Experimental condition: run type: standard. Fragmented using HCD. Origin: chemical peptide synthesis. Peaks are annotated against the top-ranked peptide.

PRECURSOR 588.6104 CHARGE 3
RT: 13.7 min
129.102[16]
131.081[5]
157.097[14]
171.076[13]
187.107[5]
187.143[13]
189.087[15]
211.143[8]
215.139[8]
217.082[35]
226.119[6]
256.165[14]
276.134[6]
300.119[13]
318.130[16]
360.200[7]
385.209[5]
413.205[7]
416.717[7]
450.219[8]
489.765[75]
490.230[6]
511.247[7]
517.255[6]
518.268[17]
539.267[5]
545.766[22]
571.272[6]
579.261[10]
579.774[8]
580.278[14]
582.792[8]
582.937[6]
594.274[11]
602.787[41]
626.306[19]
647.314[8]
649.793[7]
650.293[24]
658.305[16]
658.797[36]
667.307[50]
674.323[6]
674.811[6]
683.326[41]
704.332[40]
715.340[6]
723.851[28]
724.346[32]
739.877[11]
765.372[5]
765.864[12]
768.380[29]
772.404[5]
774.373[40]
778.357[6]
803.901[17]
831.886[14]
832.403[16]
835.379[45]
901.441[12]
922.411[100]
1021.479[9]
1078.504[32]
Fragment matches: 187.143: internal-TL-CO | 189.087: a2 | 215.139: internal-TL | 217.082: b2 | 300.119: b3-H2O | 318.130: b3 | 360.200: y3 | 413.205: b4-H2O | 416.717: y8++ | 517.255: y10++ | 518.268: y5 | 545.766: y11++ | 582.937: prec-NH3+++ | 594.274: y12-NH3++ | 602.787: y12++ | 647.314: y6 | 658.305: y13-H2O++ | 658.797: y13-NH3++ | 704.332: y7 | 715.340: y14-NH3++ | 723.851: y14++ | 724.346: y14++ isotope | 765.372: y15-H2O++ | 765.864: y15-NH3++ | 774.373: y15++ | 831.886: y16++
Peptide: TDTLENGSNKGESAANR
Probability: 99%
Molecular formula: C68H114N24O31; Calculated mass: 1762.8082 Da; Matched intensity: 41%; Cleavages seen: 11 of 16; Measured neutral mass: 1762.809 Da